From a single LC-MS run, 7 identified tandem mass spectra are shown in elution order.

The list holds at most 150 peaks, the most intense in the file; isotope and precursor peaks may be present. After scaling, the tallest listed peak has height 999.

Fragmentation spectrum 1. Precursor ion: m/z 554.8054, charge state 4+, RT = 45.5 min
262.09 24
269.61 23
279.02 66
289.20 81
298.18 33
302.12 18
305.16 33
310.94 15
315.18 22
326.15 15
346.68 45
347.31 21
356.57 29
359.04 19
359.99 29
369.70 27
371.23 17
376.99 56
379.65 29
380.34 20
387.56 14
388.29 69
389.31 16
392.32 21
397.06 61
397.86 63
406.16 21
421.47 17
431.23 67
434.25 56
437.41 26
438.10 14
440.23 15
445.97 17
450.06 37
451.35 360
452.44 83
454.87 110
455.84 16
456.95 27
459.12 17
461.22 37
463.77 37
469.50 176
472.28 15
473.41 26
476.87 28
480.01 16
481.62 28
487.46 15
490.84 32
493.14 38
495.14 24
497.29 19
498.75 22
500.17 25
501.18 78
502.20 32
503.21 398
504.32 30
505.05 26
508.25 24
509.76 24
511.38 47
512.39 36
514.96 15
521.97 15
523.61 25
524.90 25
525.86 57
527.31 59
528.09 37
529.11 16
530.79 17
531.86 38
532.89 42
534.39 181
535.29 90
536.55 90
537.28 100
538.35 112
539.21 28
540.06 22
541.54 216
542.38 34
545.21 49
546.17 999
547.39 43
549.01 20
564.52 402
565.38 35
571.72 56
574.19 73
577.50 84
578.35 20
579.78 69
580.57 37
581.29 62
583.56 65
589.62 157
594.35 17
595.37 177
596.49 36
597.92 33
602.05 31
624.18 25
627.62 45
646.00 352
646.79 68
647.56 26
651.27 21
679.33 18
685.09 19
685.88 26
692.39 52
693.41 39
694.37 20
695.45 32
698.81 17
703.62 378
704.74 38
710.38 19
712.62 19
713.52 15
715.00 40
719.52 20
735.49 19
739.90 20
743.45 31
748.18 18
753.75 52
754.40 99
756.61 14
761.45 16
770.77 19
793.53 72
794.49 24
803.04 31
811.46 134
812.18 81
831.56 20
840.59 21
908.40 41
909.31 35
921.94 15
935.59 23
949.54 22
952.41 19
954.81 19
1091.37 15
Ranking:
#1 [TMTpro]-EFNK[TMTpro]YDTDGSK[TMTpro] (confidence 0.99)
Assigned peaks:
- y1, 451.35
- y2, 538.35
- y3, 595.37
- y9 3+, 546.17
- b2, 581.29
- b3, 695.45
- b4 2+, 564.52
- b5 2+, 646.00
- b6 2+, 703.62
- b7 2+, 754.40
- y3-H2O, 577.50
- y6-H2O 2+, 454.87
- y7-H2O 2+, 536.55
- y5 or b8 2+, 811.46
- y1 13C, 452.44
- y2 13C, 539.21
- y3 13C, 596.49

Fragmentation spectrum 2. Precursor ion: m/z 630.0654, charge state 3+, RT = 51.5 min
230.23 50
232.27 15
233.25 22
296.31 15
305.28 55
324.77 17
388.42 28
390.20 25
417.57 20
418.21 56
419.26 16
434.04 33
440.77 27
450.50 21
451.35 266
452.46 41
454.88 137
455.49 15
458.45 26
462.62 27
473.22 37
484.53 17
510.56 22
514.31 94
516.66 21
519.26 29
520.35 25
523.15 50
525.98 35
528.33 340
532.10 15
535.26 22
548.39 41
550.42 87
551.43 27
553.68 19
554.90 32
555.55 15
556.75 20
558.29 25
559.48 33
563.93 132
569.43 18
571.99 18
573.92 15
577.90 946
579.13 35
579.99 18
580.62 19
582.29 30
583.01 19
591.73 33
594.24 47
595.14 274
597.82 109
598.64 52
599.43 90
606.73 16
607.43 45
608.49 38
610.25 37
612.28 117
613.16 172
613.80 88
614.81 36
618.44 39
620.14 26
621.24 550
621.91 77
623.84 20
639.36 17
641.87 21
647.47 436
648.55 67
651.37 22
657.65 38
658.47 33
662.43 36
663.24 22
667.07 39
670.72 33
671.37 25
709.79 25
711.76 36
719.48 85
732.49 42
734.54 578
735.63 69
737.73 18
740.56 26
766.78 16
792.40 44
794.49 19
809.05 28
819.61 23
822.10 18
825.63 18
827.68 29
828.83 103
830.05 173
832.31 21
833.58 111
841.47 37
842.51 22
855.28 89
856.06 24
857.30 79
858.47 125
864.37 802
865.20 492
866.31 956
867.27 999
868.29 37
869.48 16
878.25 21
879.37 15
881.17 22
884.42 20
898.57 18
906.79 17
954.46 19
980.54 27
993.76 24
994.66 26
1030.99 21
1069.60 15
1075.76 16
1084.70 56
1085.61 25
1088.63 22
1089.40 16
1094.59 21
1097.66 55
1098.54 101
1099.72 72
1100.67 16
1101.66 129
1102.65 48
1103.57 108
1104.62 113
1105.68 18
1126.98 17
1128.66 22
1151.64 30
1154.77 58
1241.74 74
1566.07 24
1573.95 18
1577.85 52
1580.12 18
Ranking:
#1 [TMTpro]-K[TMTpro]GNFVSPVK[TMTpro] (confidence 0.99)
Assigned peaks:
- y1, 451.35
- y2, 550.42
- y3, 647.47
- y4, 734.54
- y5, 833.58
- y6, 980.54
- y7, 1094.59
- y8, 1151.64
- b3 2+, 454.88
- b4 2+, 528.33
- b5, 1154.77
- b5 2+, 577.90
- b6, 1241.74
- b6 2+, 621.24
- b8 2+, 719.48
- b6-H2O 2+, 612.28
- y1 13C, 452.46
- y2 13C, 551.43
- y3 13C, 648.55
- y4 13C, 735.63

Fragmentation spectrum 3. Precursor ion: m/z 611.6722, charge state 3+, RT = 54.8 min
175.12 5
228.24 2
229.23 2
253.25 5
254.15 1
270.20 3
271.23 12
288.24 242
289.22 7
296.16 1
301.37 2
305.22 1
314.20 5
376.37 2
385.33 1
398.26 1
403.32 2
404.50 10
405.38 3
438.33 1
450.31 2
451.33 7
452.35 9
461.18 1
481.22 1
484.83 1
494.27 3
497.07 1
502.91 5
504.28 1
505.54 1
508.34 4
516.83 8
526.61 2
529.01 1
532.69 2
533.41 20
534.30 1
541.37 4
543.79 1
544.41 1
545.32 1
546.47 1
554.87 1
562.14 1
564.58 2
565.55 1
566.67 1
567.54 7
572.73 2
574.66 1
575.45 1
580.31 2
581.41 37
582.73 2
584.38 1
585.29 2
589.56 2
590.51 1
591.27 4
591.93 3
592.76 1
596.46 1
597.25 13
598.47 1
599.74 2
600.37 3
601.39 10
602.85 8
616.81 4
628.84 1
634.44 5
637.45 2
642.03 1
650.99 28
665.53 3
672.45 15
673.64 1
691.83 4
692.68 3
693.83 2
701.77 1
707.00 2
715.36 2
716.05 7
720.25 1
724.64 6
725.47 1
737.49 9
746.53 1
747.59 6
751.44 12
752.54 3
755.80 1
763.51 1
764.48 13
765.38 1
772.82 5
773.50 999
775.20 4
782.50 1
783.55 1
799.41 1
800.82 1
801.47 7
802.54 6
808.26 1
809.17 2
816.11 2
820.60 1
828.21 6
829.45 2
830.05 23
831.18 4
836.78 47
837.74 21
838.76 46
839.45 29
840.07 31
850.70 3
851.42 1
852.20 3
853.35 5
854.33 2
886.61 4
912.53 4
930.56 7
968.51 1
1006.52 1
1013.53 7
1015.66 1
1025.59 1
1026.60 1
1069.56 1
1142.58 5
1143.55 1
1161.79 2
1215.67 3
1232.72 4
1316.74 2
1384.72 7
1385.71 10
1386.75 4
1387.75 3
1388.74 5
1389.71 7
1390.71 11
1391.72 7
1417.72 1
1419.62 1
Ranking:
#1 [TMTpro]-VETLREEAPTDLR (confidence 0.90)
Assigned peaks:
- y2, 288.24
- y11 2+, 650.99
- b7 2+, 581.41
- b11 2+, 773.50
- b12 2+, 830.05

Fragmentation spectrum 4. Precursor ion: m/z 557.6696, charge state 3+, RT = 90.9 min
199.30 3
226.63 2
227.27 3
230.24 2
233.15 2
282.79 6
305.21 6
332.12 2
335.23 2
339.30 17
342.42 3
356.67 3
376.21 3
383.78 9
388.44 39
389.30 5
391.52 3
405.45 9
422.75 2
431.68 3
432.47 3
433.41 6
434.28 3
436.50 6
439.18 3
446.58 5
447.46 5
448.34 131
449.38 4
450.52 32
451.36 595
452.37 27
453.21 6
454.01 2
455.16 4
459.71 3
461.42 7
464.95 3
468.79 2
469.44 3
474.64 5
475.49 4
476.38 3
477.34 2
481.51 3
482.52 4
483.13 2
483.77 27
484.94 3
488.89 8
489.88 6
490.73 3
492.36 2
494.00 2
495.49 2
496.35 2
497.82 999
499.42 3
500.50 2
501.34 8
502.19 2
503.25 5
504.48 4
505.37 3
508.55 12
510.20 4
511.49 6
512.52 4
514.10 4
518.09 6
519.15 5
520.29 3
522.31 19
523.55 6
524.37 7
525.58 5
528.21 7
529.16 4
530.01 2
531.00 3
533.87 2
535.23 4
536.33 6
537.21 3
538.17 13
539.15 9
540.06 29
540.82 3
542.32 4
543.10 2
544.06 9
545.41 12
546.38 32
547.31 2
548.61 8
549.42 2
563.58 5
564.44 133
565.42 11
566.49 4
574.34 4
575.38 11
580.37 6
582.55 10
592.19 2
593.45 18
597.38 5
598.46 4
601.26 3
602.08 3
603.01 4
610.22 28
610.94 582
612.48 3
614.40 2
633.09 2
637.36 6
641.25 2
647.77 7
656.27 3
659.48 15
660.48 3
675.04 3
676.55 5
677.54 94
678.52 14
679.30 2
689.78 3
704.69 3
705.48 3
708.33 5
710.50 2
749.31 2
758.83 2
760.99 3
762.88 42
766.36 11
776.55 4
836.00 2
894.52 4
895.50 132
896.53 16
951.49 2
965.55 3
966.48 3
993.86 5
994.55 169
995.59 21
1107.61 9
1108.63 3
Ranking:
#1 [TMTpro]-AFGGEEVILK[TMTpro] (confidence 0.99)
Assigned peaks:
- y1, 451.36
- y2, 564.44
- y3, 677.54
- b6, 895.50
- b6 2+, 448.34
- b7, 994.55
- b7 2+, 497.82
- b9 2+, 610.94
- y1 13C, 452.37
- y2 13C, 565.42
- y3 13C, 678.52
- b6 13C, 896.53
- b7 13C, 995.59

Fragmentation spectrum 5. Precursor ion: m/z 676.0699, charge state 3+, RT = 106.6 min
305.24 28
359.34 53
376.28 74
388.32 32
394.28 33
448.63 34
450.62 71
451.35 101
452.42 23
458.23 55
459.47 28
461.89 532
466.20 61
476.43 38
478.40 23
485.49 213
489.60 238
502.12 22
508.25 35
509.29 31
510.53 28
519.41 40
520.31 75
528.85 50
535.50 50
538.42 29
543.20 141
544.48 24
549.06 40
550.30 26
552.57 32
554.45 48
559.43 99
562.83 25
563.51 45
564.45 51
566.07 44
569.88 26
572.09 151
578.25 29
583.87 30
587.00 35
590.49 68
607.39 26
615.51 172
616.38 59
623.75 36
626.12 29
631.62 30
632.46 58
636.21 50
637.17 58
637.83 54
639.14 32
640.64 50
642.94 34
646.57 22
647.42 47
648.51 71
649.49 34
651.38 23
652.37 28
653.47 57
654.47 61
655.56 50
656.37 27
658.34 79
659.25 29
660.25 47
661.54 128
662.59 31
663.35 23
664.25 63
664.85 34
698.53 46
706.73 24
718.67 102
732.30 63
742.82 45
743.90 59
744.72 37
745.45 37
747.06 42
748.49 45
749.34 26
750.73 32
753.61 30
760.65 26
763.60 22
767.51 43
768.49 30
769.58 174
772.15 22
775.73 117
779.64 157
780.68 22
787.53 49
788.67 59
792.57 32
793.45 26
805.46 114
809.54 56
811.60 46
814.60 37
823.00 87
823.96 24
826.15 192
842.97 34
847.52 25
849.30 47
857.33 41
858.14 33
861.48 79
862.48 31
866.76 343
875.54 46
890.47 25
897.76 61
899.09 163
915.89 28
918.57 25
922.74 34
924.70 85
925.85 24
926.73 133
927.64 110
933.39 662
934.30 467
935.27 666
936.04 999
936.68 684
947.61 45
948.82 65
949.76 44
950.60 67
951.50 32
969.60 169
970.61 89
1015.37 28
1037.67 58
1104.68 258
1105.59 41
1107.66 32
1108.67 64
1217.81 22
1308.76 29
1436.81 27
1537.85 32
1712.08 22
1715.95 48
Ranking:
#1 [TMTpro]-AITGASLADIMAK[TMTpro]R (confidence 0.99)
Assigned peaks:
- y4, 809.54
- y5, 922.74
- y5 2+, 461.89
- y6, 1037.67
- y7, 1108.67
- y12 2+, 769.58
- y13 2+, 826.15
- b1, 376.28
- b2, 489.60
- b4, 647.42
- b5, 718.67
- b6, 805.46
- b9, 1104.68
- b10, 1217.81
- b13 2+, 926.73
- y3-NH3, 661.54
- y3-NH3 13C, 662.59
- b9 13C, 1105.59

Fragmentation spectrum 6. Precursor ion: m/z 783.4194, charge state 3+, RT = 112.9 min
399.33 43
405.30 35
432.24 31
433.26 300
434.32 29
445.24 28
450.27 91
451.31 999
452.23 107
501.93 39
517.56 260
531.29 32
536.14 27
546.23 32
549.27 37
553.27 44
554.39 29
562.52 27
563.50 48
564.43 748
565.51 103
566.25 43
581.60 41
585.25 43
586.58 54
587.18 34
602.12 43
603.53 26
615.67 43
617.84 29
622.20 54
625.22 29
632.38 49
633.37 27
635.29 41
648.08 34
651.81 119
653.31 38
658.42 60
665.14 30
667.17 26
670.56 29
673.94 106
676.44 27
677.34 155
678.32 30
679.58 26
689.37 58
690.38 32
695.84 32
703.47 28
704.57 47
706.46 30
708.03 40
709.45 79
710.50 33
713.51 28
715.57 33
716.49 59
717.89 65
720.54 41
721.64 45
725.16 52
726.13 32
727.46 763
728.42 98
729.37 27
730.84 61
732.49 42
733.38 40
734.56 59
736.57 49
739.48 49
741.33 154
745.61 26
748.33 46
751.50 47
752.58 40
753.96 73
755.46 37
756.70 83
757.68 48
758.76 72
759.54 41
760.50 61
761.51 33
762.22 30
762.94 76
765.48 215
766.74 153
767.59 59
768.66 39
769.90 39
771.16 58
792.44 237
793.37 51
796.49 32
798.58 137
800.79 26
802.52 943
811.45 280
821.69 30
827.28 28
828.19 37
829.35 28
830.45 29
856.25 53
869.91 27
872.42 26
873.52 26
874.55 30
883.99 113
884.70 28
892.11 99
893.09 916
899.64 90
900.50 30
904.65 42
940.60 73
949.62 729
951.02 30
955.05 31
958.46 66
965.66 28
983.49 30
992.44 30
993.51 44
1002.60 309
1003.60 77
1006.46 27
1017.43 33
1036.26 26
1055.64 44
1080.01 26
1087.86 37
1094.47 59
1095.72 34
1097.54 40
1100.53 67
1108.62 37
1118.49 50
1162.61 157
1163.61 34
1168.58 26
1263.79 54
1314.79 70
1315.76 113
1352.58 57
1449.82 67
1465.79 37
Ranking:
#1 [TMTpro]-QPFDPIC[Carbamidomethyl]TGETAYLK[TMTpro] (confidence 0.99)
Assigned peaks:
- y1, 451.31
- y2, 564.43
- y3, 727.46
- y4, 798.58
- y5, 899.64
- y5 2+, 450.27
- y9 2+, 673.94
- b1, 433.26
- b3, 677.34
- b4, 792.44
- b6, 1002.60
- b7, 1162.61
- b12 2+, 811.45
- b13 2+, 893.09
- b14 2+, 949.62
- b9-H2O 2+, 651.81
- b12-H2O 2+, 802.52
- b13-H2O 2+, 883.99
- a1, 405.30
- y1 13C, 452.23
- y2 13C, 565.51
- b3 13C, 678.32
- y3 13C, 728.42
- b4 13C, 793.37
- y5 13C, 900.50
- b6 13C, 1003.60
- b7 13C, 1163.61

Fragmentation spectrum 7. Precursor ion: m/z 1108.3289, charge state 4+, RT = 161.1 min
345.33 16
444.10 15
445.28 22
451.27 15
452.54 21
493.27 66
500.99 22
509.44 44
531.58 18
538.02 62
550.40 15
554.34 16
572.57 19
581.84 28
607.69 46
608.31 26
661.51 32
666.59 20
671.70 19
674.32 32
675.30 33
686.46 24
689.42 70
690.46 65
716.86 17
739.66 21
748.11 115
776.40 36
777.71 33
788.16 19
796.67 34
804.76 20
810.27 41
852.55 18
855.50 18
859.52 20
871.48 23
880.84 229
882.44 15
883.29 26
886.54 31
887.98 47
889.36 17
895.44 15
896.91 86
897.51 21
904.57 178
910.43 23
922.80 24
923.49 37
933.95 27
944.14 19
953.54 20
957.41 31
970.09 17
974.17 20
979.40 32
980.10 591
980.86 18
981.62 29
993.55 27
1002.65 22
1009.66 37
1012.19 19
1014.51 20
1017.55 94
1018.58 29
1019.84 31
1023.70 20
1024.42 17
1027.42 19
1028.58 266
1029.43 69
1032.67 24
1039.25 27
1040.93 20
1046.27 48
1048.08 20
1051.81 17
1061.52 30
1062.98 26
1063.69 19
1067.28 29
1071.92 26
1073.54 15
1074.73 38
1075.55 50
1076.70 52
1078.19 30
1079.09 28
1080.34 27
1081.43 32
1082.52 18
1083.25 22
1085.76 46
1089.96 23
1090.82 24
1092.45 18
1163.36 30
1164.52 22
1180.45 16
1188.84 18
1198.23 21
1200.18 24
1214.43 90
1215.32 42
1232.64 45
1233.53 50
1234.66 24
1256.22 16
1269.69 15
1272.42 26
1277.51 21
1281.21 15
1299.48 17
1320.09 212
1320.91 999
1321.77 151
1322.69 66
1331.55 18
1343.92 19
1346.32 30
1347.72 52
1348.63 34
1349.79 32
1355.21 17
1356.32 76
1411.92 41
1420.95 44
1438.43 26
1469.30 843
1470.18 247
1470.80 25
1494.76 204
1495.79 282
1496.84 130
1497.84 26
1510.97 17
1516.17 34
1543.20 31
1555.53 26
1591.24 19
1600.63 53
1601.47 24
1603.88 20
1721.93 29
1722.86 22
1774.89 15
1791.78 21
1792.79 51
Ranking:
#1 [TMTpro]-STPVSQLGSADFPEAPDPFQPLGADSGDPFQSK[TMTpro]K[TMTpro] (confidence 0.98)
Assigned peaks:
- y17 2+, 1214.43
- y19 2+, 1320.09
- y19 3+, 880.84
- b2, 493.27
- b4, 689.42
- b5, 776.40
- b6, 904.57
- b7, 1017.55
- b8, 1074.73
- b10, 1232.64
- b11, 1347.72
- b12, 1494.76
- b12 2+, 748.11
- b15 2+, 896.91
- b7 13C, 1018.58

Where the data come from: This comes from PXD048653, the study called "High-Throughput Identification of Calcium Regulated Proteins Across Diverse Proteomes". Sample origin: Homo sapiens. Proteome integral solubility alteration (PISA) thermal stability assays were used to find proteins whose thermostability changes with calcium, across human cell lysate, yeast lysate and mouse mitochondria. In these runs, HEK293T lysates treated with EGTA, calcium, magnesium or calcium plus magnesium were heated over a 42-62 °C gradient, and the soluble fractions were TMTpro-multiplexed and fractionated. HEK293T lysate mixed with EGTA, CaCl2, MgCl2 or both, heated 42-62 °C, soluble fraction collected; reduced, alkylated, SP3 cleanup, LysC/trypsin digestion, TMTpro labelling, fractionation; Orbitrap Eclipse LC-MS/MS. The digestion used trypsin. Acquisition: CID on Orbitrap Eclipse. Fragment tolerance: 0.5 m/z.